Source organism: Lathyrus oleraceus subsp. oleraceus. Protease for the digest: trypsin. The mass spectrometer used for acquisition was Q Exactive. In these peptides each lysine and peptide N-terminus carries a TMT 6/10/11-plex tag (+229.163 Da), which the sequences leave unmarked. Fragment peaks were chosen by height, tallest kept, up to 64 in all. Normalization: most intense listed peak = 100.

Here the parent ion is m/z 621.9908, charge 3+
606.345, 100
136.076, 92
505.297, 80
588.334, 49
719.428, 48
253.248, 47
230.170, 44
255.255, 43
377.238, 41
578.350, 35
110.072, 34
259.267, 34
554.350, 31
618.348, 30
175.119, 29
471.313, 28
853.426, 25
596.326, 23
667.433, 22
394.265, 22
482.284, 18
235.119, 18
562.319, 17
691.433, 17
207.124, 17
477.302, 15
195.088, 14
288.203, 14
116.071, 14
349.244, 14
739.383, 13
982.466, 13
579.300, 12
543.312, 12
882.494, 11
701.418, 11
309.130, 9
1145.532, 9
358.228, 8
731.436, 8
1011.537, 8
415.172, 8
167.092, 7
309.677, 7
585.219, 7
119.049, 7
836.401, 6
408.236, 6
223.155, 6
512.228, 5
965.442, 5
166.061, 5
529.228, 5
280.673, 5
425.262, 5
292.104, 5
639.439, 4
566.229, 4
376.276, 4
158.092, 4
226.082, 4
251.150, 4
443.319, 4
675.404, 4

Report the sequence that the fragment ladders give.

The precursor, m/z 621.9908 with charge state 3+, has neutral mass 1862.951 Da.

y-ion series, C-terminus onward, starting at 19.018 (water plus a proton):
y1 175.119: +156.101 = R
y2 288.203: +113.084 = L/I
y3 425.262: +137.059 = H
y4 482.284: +57.022 = G
y5 596.326: +114.042 = N
y6 739.383: +143.057 = E(+14.02)
y7 853.426: +114.043 = N
y8 982.466: +129.040 = E
y9 1145.532: +163.066 = Y
From the last y ion to the intact peptide (MH+): 718.43 = a gap (residues unknown)

Stepping through the b ions from the N-terminus, beginning from a proton (1.007):
b1 377.238: +376.231 = F with the terminal +229.16
b2 505.297: +128.059 = Q
b3 606.345: +101.048 = T
b4 719.428: +113.083 = L/I
b5 882.494: +163.066 = Y
b6 1011.537: +129.043 = E

The matched peptide is FQTLYENE(me)NGHIR, calculated mass 1862.948 Da. Telling L from I takes more than these masses.

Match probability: 90%
Identified fragments: 110.072 imm. H, 136.076 imm. Y, 158.092 y1-NH3, 167.092 internal GH-CO, 175.119 y1, 195.088 internal GH, 223.155 internal HI-CO, 230.170 tag ion, 251.150 internal HI, 288.203 y2, 309.130 internal NGH, 349.244 a1, 377.238 b1, 408.236 y3-NH3, 425.262 y3, 477.302 a2, 482.284 y4, 505.297 b2, 578.350 a3, 579.300 y5-NH3, 588.334 b3-H2O, 596.326 y5, 606.345 b3, 691.433 a4, 701.418 b4-H2O, 719.428 b4, 739.383 y6, 836.401 y7-NH3, 853.426 y7, 882.494 b5, 965.442 y8-NH3, 982.466 y8, 1011.537 b6, 1145.532 y9